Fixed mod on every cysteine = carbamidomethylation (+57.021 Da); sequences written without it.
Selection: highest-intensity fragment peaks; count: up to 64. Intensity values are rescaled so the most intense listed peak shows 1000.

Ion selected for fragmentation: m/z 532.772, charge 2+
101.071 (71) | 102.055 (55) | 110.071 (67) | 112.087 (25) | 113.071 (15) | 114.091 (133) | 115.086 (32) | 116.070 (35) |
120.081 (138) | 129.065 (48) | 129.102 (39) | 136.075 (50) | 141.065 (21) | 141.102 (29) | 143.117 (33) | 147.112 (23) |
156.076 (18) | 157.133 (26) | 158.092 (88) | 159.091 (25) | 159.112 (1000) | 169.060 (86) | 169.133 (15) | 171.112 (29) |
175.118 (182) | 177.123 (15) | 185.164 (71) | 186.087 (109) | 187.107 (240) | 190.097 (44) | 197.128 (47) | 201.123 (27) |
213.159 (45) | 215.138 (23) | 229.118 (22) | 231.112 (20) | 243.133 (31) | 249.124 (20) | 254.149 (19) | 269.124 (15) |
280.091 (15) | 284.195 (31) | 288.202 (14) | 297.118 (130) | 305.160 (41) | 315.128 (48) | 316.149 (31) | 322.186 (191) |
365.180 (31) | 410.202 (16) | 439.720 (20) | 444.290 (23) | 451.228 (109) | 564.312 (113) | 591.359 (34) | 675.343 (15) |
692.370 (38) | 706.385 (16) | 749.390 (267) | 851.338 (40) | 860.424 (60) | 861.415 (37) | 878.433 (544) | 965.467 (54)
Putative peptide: VSGDDFAVVR 0.99
Elemental formula: C46H73N13O16; Backbone bonds with an ion: 6 of 9; Precursor neutral mass: 1063.529 Da
Assigned peaks: imm. R-NH3 (112.087) | imm. F (120.081) | int(AV-CO) (143.117) | y1-NH3+ (158.092) | a2+ (159.112) | int(AV) (171.112) | y1+ (175.118) | b2+ (187.107) | y8++ (439.720) | y4+ (444.290) | y5+ (591.359) | y6+ (706.385) | y8-H2O+ (860.424) | y8+ (878.433) | y9+ (965.467)

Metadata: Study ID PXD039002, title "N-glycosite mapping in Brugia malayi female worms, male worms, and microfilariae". Species: Brugia malayi. Sample details: material: microfilariae; time: microfilariae; treatment: PNGase F deglycosylation in 18O water; extract: total tryptic peptides (no enrichment). Digestion: trypsin. Instrument and fragmentation method: Q Exactive, HCD.